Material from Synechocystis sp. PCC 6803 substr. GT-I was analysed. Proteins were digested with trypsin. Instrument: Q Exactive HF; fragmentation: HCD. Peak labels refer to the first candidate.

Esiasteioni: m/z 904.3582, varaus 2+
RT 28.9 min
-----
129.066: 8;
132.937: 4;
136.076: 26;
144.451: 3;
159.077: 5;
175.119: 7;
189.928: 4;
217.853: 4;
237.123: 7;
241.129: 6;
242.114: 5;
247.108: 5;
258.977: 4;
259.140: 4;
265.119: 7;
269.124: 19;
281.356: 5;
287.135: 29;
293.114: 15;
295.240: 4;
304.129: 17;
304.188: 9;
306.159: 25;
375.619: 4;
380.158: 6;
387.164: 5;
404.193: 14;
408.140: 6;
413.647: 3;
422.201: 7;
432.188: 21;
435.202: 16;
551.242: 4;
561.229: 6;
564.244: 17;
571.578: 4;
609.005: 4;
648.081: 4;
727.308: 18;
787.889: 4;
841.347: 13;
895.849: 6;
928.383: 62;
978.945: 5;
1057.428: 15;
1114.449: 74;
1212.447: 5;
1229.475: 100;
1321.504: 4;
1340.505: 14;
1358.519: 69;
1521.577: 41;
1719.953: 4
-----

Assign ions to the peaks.
ion	m/z
y1+ +R	175.12
y2+ +M	306.16
y3+ +E	435.20
y4+ +E	564.24
y5+ +Y	727.31
y6+ +N	841.35
y7+ +S	928.38
y8+ +E	1057.43
y9+ +G	1114.45
y10+ +D	1229.48
y11+ +E	1358.52
y12+ +Y	1521.58
b2+ +GA	129.07
b4+ +GT	287.14
y10-NH3+	1212.45
y11-H2O+	1340.51
b4-H2O+	269.12
b5-H2O+	432.19
b6-H2O+	561.23
a4+	259.14
prec-NH3++	895.85
int(GT)	159.08
int(TY-CO)	237.12
int(TY-H2O)	247.11
int(TY)	265.12
int(YE)	293.11
int(YED)	408.14
imm(Y)	136.08

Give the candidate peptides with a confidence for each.
GAGTYEDGESNYEEMR
Estimated probability: 99%
Competing matches: none close

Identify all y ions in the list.
y1, y2, y3, y4, y5, y6, y7, y8, y9, y10, y11 and y12.

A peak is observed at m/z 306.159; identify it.
The peak at m/z 306.159 is the ion y2+, which here means the last 2 residues (MR), charge 1+.